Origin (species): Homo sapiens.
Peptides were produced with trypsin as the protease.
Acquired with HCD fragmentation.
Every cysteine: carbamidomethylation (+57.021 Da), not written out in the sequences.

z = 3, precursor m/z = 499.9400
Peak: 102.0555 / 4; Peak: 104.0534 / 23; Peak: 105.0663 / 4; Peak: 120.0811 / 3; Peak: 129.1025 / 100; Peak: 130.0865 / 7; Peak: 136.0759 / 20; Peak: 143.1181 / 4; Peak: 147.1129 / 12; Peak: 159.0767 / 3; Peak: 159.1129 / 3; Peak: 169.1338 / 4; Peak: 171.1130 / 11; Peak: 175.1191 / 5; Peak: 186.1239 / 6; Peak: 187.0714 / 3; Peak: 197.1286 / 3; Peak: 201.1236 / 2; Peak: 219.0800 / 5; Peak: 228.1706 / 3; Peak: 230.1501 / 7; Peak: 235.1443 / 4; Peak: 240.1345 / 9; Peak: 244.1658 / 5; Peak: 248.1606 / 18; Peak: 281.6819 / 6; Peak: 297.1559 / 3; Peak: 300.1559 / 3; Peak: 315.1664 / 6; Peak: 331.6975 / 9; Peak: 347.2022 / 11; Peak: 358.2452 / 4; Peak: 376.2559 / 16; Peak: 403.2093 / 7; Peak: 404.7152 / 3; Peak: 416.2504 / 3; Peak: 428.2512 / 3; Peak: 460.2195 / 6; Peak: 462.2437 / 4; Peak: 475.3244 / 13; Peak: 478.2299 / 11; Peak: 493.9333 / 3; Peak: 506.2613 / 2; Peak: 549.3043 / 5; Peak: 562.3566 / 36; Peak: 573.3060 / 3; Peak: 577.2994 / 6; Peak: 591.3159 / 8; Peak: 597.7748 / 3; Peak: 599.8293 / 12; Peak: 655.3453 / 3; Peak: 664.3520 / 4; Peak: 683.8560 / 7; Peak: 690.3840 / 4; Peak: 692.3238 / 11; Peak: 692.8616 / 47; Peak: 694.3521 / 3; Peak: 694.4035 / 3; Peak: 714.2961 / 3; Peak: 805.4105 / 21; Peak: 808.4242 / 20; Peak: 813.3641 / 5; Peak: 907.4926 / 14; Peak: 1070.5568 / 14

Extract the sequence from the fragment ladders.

Precursor record: m/z 499.9400 | charge 3+ | neutral mass 1496.798 Da.

The y series is read from the C-terminus and starts from water plus a proton (19.018):
y1 147.1129: +128.0951 = K
y2 248.1606: +101.0477 = T
y3 376.2559: +128.0953 = K
y4 475.3244: +99.0685 = V
y5 562.3566: +87.0322 = S
y7 808.4242: +246.0676 = possibly D + M
y8 907.4926: +99.0684 = V
y9 1070.5568: +163.0642 = Y
MH+ - last y ion: 427.25 = an open gap

Series: b; read from: N-terminus; start: a proton (1.007):
b2 171.1130: +170.1057 = possibly A + V, or G + L/I
b3 300.1559: +129.0429 = E
b4 428.2512: +128.0953 = K
b5 591.3159: +163.0647 = Y
b6 690.3840: +99.0681 = V
b7 805.4105: +115.0265 = D

Across the two ladders, b 805.4105 to the complement of y 562.3566: 131.05 = M

So far the sequence reads [170.1057 Da]EKYVDMSVKTK, with masses in place of the unread parts.

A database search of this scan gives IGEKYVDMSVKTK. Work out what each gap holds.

- IG: calculated 170.106, observed 170.1057
Calculated mass 1496.791 Da; observed 1496.798 Da.

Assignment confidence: 99%
Assignments:
102.06,Imm-E
104.05,Imm-M
129.10,y1-H2O
130.09,y1-NH3
136.08,Imm-Y
143.12,a2
147.11,y1
159.08,GE-CO internal
171.11,b2
187.07,GE internal
219.08,MS internal
228.17,VK internal
230.15,y2-H2O
248.16,y2
281.68,y5++
297.16,GEK-H2O internal
300.16,b3
315.17,GEK internal
347.20,y6++
358.25,y3-H2O
376.26,y3
403.21,b7++
404.72,y7++
416.25,SVKT internal
428.25,b4
460.22,b8-NH3++
462.24,y12+++
475.32,y4
478.23,GEKY internal
493.93,p-H2O+++
506.26,KYVD internal
562.36,y5
573.31,b5-H2O
591.32,b5
599.83,y10++
655.35,y11-H2O++
664.35,y11++
683.86,y12-H2O++
690.38,b6
692.86,y12++
805.41,b7
808.42,y7
907.49,y8
1070.56,y9